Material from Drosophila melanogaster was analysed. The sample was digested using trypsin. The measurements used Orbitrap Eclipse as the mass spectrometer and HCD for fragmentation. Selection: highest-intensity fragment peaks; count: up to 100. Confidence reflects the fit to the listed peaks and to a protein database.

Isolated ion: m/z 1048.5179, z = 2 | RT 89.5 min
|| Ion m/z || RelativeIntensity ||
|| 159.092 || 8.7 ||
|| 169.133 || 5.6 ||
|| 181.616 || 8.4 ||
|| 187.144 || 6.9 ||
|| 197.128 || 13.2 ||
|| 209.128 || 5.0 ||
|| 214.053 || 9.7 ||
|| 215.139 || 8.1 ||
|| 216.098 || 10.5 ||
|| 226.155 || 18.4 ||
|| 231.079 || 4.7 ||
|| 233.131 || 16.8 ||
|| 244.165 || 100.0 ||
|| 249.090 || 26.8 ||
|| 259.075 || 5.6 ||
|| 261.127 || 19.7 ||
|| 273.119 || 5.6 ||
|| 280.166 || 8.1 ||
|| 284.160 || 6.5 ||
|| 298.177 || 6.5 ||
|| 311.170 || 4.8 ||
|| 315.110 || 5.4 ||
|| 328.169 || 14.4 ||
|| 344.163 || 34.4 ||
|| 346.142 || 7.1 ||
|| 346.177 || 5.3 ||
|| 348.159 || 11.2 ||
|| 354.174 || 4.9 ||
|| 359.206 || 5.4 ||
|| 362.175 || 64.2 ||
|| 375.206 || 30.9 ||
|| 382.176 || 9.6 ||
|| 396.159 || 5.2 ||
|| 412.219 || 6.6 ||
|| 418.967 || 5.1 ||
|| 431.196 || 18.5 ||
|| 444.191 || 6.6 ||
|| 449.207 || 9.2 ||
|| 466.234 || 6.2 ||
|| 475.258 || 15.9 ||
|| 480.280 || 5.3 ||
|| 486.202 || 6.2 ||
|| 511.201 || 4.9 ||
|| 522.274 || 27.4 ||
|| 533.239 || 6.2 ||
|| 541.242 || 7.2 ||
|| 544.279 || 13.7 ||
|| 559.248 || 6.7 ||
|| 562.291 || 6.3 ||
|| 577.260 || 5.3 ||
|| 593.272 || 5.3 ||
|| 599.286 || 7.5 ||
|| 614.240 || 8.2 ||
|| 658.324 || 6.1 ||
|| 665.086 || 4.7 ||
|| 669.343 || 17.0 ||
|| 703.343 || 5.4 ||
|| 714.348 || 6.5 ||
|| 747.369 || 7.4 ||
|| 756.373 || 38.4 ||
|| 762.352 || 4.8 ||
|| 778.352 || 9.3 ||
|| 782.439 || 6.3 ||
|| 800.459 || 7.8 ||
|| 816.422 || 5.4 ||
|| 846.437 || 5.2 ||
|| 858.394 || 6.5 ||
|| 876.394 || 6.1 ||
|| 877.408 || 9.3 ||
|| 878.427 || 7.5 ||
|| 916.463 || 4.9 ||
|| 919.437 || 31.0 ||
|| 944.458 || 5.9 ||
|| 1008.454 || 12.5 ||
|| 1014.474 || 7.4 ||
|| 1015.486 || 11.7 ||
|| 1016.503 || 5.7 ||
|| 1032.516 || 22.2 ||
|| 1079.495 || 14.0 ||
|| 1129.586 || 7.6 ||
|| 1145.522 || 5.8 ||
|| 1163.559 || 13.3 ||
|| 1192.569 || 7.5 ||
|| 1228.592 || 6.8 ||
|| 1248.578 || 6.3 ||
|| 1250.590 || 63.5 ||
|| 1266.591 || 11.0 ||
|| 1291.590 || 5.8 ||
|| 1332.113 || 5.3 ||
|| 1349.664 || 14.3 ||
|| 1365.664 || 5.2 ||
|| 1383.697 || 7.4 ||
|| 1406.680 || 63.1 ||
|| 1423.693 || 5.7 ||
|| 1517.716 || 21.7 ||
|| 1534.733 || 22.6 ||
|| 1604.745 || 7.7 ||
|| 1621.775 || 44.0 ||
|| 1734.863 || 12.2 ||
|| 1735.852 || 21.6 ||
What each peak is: {"a2": 187.144, "b2-H2O": 197.128, "b2": 215.139, "internal-SQ": 216.098, "y2-H2O": 226.155, "internal-TM(ox)-H2O": 231.079, "internal-M(ox)L-CO": 233.131, "y2": 244.165, "internal-TM(ox)": 249.090, "internal-M(ox)L": 261.127, "internal-SQG": 273.119, "b3-CH4SO": 298.177, "b3-H2O": 344.163, "internal-M(ox)LS": 348.159, "b3": 362.175, "y3": 375.206, "internal-SFF": 382.176, "internal-TM(ox)LS": 449.207, "b4": 475.258, "y4": 522.274, "b5-H2O": 544.279, "b5": 562.291, "y5": 669.343, "b7": 747.369, "y6": 756.373, "b8-CH4SO": 782.439, "b8": 846.437, "y7": 919.437, "y8-NH3": 1015.486, "y8": 1032.516, "y9": 1163.559, "y10": 1250.590, "y11": 1349.664, "y12": 1406.680, "y13-NH3": 1517.716, "y13": 1534.733, "y14-NH3": 1604.745, "y14": 1621.775, "y15": 1734.863, "y15 iso1": 1735.852}
Assignment: ITM(ox)LSQGVSMLYSFFMPK (prob. 99%)
Modifications: oxidation on M3; Molecular formula: C96H150N20O26S3; Mass error: +1.0 ppm; Explained intensity: 68%; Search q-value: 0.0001; Species: Drosophila melanogaster; Precursor neutral mass: 2095.021 Da